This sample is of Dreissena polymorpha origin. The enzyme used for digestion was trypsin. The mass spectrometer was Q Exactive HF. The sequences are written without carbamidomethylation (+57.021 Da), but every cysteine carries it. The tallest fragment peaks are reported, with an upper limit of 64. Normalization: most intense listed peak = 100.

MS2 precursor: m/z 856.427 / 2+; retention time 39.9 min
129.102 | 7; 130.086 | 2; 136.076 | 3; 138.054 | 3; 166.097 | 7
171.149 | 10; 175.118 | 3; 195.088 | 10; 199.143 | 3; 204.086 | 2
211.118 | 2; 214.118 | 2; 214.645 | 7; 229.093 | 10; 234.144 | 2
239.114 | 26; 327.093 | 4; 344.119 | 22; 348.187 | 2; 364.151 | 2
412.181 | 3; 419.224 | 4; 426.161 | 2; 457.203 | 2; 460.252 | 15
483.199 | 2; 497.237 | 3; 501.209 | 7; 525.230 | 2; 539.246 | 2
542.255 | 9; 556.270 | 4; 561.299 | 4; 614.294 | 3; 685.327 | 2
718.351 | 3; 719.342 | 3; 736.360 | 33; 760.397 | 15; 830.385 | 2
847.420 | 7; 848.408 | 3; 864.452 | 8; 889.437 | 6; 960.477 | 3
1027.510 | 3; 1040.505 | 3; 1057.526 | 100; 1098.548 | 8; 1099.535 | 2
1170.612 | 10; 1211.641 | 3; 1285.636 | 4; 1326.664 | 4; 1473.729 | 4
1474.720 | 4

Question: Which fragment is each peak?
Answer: 234.144 (y2 +SK), 348.187 (y3 +N), 419.224 (y4 +A), 736.360 (y7 +PGY), 864.452 (y8 +K), 1027.510 (y9 +Y), 1098.548 (y10 +A), 1211.641 (y11 +L), 1326.664 (y12 +D), 1473.729 (y13 +F), 239.114 (b2 +HT), 501.209 (b4 +FD), 614.294 (b5 +L), 685.327 (b6 +A), 129.102 (y1-H2O), 130.086 (y1-NH3), 718.351 (y7-H2O), 719.342 (y7-NH3), 483.199 (b4-H2O), 830.385 (b7-H2O), 211.118 (a2), 847.420 (prec-H2O++), 364.151 (int(TFD)), 460.252 (int(AYKP)), 136.076 (imm Y), 1474.720 (y13 13C)

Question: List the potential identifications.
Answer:
* HTFDLAYKPGYANSK	very strong